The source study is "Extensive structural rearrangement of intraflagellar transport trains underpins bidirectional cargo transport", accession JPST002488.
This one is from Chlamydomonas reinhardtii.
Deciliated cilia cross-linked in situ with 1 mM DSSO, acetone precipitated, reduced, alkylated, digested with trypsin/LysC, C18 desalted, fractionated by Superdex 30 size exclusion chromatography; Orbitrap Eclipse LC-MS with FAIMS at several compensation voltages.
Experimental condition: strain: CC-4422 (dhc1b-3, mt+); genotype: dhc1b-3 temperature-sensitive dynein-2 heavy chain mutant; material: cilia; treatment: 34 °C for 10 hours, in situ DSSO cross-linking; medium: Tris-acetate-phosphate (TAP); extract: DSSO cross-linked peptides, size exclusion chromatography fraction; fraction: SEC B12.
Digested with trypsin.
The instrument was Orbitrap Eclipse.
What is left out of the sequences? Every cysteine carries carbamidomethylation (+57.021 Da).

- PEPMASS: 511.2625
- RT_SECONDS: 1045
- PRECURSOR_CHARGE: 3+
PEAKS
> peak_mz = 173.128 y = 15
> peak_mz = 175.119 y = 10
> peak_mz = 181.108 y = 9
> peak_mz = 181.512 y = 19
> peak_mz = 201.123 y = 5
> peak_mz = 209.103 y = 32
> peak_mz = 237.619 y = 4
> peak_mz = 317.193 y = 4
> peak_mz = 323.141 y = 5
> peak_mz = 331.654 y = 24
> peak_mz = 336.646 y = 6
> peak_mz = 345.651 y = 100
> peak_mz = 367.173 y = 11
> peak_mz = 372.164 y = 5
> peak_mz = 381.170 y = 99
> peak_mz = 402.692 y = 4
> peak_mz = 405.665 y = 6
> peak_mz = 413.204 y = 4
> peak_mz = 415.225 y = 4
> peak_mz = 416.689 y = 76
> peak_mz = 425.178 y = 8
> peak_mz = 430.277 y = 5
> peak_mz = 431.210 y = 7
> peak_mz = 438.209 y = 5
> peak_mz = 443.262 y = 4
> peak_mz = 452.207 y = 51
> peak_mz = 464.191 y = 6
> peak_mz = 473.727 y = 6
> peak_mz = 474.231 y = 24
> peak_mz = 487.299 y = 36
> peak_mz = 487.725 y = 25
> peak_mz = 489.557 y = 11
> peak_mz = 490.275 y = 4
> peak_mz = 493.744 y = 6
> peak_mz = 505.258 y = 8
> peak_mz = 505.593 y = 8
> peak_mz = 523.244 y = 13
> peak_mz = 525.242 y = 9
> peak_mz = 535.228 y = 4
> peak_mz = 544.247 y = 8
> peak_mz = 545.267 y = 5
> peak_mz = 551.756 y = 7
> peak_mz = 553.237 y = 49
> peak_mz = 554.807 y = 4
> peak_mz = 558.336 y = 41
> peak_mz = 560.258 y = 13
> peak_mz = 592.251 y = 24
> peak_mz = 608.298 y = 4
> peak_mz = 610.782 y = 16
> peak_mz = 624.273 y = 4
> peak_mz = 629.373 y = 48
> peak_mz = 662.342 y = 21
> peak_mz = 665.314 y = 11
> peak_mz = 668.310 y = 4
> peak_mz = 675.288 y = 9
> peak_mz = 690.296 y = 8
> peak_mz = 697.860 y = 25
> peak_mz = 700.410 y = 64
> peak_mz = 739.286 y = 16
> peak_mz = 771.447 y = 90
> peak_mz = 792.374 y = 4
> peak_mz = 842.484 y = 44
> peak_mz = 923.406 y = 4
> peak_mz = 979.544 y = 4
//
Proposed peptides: {"HASEQHAAAAAGLAAR": "near certain"}
Modified residues: none
Formula: C63H102N24O21
Calculated monoisotopic mass: 1530.7651 Da
Mass error: +0.3 ppm
Bonds covered: 13 of 15
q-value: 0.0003
From protein: Uncharacterized protein (CHLRE_12g557850v5, A0A2K3D5P1)
Residues: 877-892
Taxon: Chlamydomonas reinhardtii
Residues the ladder does not order: S3-E4
Assigned peaks: 175.119 is y1, 317.193 is y3, 430.277 is y4, 487.299 is y5, 558.336 is y6, 629.373 is y7, 700.410 is y8, 771.447 is y9, 842.484 is y10, 979.544 is y11, 490.275 is y11^2, 662.342 is y14^2, 697.860 is y15^2, 209.103 is b2, 425.178 is b4, 553.237 is b5, 690.296 is b6, 345.651 is b6^2, 381.170 is b7^2, 416.689 is b8^2, 452.207 is b9^2, 487.725 is b10^2, 523.244 is b11^2, 551.756 is b12^2, 608.298 is b13^2, 535.228 is b5-H2O, 336.646 is b6-H2O^2, 372.164 is b7-H2O^2, 181.108 is a2, 525.242 is a5, 505.258 is p-H2O^3, 505.593 is p-H2O^3 iso1